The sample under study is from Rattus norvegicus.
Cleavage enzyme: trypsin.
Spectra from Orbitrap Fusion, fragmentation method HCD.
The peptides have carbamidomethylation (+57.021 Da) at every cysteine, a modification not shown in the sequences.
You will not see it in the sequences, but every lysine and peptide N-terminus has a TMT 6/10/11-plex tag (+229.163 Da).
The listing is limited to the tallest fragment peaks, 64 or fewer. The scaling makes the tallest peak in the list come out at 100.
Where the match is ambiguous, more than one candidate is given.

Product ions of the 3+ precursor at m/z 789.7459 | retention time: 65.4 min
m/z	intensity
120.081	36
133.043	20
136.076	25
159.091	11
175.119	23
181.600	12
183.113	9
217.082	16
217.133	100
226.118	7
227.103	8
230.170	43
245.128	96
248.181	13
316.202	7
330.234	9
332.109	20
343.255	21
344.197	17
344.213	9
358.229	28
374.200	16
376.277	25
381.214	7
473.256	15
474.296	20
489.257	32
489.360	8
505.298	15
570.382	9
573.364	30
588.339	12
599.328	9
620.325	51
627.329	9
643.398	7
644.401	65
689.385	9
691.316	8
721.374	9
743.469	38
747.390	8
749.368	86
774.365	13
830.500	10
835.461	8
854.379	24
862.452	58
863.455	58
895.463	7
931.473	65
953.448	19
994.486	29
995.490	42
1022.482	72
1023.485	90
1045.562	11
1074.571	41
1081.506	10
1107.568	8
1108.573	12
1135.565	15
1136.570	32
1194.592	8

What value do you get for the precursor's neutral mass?
The m/z less the proton mass (1.00728), all multiplied by 3, is 2366.216 Da.

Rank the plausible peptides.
{"LMVAVSEDVLQVYSDWQR": "99%"}

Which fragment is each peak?
mz,ion
175.12,y1
489.26,y3
691.32,y5
854.38,y6
953.45,y7
1081.51,y8
1194.59,y9
343.26,b1
474.30,b2
573.36,b3
644.40,b4
743.47,b5
830.50,b6
1074.57,b8
332.11,internal SED
136.08,Imm-Y
159.09,Imm-W
230.17,intact tag

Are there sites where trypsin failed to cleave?
Zero.

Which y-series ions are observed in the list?
y1, y3, y5, y6, y7, y8 and y9.